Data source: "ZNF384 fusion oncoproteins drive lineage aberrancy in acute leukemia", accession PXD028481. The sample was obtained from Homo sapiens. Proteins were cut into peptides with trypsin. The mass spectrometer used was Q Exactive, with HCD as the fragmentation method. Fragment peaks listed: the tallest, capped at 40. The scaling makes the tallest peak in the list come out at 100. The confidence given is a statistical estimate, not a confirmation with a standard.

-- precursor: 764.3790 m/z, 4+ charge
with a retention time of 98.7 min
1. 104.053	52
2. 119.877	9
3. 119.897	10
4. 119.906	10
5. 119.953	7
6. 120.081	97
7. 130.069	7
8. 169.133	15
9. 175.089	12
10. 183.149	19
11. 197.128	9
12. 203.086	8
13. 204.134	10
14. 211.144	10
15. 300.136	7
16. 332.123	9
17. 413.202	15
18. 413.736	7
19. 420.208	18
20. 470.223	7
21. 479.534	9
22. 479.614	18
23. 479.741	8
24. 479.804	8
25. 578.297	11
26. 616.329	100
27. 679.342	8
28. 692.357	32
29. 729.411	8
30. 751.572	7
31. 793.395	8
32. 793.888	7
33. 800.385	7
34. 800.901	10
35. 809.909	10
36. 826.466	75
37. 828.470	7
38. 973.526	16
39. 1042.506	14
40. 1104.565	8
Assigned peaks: 204.134 y2 +GK; 420.208 y4 +TN[+0.9840]; 616.329 y6 +PV; 729.411 y7 +L; 826.466 y8 +P; 413.736 y8++; 973.526 y9 +F; 1104.565 y10 +M; 203.086 b2 +MA; 300.136 b3 +P; 800.385 b8; 1042.506 b10 +EL; 679.342 b13++ +SDL; 793.395 b15++ +LD; 175.089 a2; 169.133 internal PV-CO; 183.149 internal PL-CO; 197.128 internal PV; 211.144 internal PL; 413.202 internal PVTN[+0.9840]; 470.223 internal PVGTD; 104.053 imm M; 120.081 imm F
Interpretation: MAPVGTDKELSDLLDFSMMFPLPVTN[+0.9840]GK
Probability: 85%
Lower-ranked matches: another sequence or form, 15%
Modifications: deamidation on N26; Calculated monoisotopic mass: 3053.4800 Da; Precursor mass error: +2.3 ppm; Intensity explained: 75%; Bonds covered: 13 of 27; Measured neutral mass: 3053.487 Da; Stretches of unproven order: M1-A2, V4-K8, E9-L10, S11-L13, L14-D15, F16-M18, P23-V24, T25-N26, G27-K28